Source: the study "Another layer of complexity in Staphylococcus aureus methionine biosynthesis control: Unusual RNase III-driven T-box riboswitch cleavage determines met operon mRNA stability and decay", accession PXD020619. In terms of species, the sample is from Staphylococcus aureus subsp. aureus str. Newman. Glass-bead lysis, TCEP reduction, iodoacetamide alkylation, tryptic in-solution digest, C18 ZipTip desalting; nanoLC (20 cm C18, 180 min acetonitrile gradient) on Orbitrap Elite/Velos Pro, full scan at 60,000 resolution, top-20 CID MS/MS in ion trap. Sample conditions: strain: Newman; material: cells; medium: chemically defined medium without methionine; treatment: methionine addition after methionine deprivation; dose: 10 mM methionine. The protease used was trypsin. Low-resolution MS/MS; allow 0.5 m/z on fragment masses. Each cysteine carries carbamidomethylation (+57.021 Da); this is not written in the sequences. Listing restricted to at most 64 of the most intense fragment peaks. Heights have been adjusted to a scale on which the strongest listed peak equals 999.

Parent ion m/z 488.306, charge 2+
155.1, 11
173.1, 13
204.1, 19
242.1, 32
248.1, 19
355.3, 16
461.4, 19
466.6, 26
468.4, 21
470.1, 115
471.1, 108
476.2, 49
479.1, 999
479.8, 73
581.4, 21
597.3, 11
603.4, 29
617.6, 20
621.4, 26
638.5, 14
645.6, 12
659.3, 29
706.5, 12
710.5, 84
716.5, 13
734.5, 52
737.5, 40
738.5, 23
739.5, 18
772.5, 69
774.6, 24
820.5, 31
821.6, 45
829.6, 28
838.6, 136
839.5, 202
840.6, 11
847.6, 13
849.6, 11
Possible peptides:
  K(+8)EELLISK(+8) (secure)
Modified residues: a heavy SILAC label on K1 and a heavy SILAC label on K8
Monoisotopic mass: 974.5983 Da
Intensity explained: 60%
Backbone bonds with an ion: 6 of 7
Protein: Transcription termination factor Rho (rho, A0A0H3KHZ8)
Neutral mass: 974.597 Da
Residues the ladder does not order: S7-K8
Explained peaks:
242.1 → y2
355.3 → y3
468.4 → y4
479.1 → precursor-H2O++
581.4 → y5
603.4 → b5-H2O
621.4 → b5
710.5 → y6
716.5 → b6-H2O
734.5 → b6
839.5 → y7
840.6 → y7 M+1